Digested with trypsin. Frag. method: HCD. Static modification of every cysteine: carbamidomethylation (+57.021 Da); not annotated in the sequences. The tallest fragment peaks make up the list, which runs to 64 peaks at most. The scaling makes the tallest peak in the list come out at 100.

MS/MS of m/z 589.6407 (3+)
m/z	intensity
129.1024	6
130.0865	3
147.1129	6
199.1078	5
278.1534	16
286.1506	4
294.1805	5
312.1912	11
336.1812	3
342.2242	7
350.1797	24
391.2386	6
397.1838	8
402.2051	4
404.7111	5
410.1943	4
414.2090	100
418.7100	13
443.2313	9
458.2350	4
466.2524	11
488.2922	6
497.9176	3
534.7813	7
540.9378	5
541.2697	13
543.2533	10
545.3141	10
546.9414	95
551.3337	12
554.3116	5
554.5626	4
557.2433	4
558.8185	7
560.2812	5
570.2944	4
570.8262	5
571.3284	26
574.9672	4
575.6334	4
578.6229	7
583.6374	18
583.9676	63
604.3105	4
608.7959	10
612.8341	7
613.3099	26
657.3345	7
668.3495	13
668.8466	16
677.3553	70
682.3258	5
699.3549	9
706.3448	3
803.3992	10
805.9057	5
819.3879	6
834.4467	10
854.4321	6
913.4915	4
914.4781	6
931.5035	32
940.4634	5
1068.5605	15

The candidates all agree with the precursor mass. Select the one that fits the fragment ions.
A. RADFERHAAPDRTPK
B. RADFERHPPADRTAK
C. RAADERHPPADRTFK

Chosen: C (RAADERHPPADRTFK).

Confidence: 99%
Ion assignments: 129.1024 (y(1)-H2O), 130.0865 (y(1)-NH3), 147.1129 (y(1)), 286.1506 (ER internal), 294.1805 (y(2)), 350.1797 (b(6)++), 397.1838 (b(4)-NH3), 410.1943 (b(7)-NH3++), 414.2090 (b(4)), 418.7100 (b(7)++), 458.2350 (b(8)-H2O++), 466.2524 (y(8)++), 534.7813 (y(9)++), 541.2697 (PADRT internal), 543.2533 (b(5)), 551.3337 (y(4)), 583.6374 (precursor-H2O+++), 583.9676 (precursor-NH3+++), 608.7959 (b(11)++), 612.8341 (y(10)++), 668.3495 (y(11)-H2O++), 668.8466 (y(11)-NH3++), 677.3553 (y(11)++), 682.3258 (b(6)-NH3), 699.3549 (b(6)), 805.9057 (y(14)++), 819.3879 (b(7)-NH3), 834.4467 (y(7)), 913.4915 (y(8)-H2O), 914.4781 (y(8)-NH3), 931.5035 (y(8)), 1068.5605 (y(9))